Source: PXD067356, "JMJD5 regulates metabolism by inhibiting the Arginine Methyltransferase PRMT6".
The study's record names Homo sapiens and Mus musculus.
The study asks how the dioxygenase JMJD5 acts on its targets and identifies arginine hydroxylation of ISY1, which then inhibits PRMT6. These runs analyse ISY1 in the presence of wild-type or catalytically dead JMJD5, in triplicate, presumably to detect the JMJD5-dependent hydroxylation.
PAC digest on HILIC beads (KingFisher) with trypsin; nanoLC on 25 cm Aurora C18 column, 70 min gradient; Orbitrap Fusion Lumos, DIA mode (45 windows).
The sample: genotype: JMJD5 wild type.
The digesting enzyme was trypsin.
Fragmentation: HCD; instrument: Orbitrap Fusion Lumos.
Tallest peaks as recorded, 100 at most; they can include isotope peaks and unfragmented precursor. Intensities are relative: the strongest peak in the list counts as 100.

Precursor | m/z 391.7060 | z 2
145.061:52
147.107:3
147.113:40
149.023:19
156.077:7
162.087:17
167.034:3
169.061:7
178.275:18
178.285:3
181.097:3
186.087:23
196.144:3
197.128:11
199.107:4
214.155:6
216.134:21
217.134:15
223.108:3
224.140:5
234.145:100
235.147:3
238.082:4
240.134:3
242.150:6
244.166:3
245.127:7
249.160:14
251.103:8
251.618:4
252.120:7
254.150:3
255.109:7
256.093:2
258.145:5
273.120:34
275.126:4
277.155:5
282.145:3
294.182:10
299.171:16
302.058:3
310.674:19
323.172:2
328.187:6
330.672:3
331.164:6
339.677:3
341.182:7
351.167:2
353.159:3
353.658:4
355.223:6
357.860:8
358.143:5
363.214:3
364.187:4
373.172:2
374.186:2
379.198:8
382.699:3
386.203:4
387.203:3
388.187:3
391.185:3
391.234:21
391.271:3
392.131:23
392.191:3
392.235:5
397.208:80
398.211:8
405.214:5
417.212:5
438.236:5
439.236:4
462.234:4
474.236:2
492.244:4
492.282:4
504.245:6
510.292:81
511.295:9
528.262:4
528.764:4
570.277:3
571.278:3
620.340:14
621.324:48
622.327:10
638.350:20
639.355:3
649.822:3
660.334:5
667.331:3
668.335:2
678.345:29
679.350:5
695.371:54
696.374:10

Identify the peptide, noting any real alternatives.
* SGQLYSK (0.99)

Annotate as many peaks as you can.
  147.113 y1
  234.145 y2
  397.208 y3
  510.292 y4
  638.350 y5
  695.371 y6
  145.061 b2
  273.120 b3
  386.203 b4
  216.134 y2-H2O
  379.198 y3-H2O
  492.282 y4-H2O
  620.340 y5-H2O
  621.324 y5-NH3
  310.674 y5-H2O++
  678.345 y6-NH3
  339.677 y6-NH3++
  255.109 b3-H2O
  256.093 b3-NH3
  245.127 a3
  382.699 precursor-H2O++
  186.087 int. GQ
  214.155 int. QL-CO
  223.108 int. YS-CO
  242.150 int. QL
  249.160 int. LY-CO
  251.103 int. YS
  277.155 int. LY
  299.171 int. GQL
  364.187 int. LYS
  405.214 int. QLY
  462.234 int. GQLY
  492.244 int. QLYS
  235.147 y2 iso1
  398.211 y3 iso1
  511.295 y4 iso1
  622.327 y5-NH3 iso1
  639.355 y5 iso1
  679.350 y6-NH3 iso1
  696.374 y6 iso1

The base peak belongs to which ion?
m/z 234.145 corresponds to y2, i.e. the last 2 residues (SK), charge 1+.

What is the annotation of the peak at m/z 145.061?
m/z 145.061 = b2; the first 2 residues (SG), charge 1+.

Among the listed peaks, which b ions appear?
b2, b3 and b4.

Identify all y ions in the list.
y1, y2, y3, y4, y5 and y6.